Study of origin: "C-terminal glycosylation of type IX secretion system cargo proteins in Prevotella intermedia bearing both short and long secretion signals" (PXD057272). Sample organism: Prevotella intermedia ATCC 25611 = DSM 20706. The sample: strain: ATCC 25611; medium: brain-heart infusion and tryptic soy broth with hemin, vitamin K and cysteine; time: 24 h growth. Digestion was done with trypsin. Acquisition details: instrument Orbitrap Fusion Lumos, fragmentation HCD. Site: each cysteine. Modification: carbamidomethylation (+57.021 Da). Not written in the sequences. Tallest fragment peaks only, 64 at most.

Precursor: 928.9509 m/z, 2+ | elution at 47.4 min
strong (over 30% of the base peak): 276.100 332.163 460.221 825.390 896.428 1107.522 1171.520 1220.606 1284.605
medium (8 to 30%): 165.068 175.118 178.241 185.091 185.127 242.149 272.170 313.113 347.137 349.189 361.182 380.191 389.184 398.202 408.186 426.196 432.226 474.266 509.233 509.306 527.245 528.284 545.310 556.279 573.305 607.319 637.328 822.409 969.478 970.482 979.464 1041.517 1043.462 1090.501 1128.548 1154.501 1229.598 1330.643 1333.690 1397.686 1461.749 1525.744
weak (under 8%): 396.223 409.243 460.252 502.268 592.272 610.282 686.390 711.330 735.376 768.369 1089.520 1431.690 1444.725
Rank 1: LAM[Oxidation]QIIQM[Oxidation]AGMYLGER
ID confidence: very strong
Elemental formula: C79H133N21O24S3
Matched intensity: 73%
Backbone bonds with an ion: 13 of 15
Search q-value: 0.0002
Residues the ladder does not order: L1-A2, G14-E15
Ion assignments: [(175.118, "y1"), (185.127, "b2"), (242.149, "int QI"), (276.100, "int M[Oxidation]Q"), (332.163, "b3"), (347.137, "int AM[Oxidation]Q"), (361.182, "y3"), (389.184, "int M[Oxidation]QI"), (396.223, "b4-CH4SO"), (432.226, "a4"), (460.221, "b4"), (474.266, "y4"), (502.268, "int M[Oxidation]QII"), (509.306, "b5-CH4SO"), (545.310, "a5"), (556.279, "b5-NH3"), (573.305, "b5"), (637.328, "y5"), (686.390, "b6"), (768.369, "y6"), (825.390, "y7"), (896.428, "y8"), (979.464, "y9-CH4SO"), (1043.462, "y9"), (1107.522, "y10-CH4SO"), (1154.501, "y10-NH3"), (1171.520, "y10"), (1220.606, "y11-CH4SO"), (1284.605, "y11"), (1333.690, "y12-CH4SO"), (1397.686, "y12"), (1461.749, "y13-CH4SO"), (1525.744, "y13")]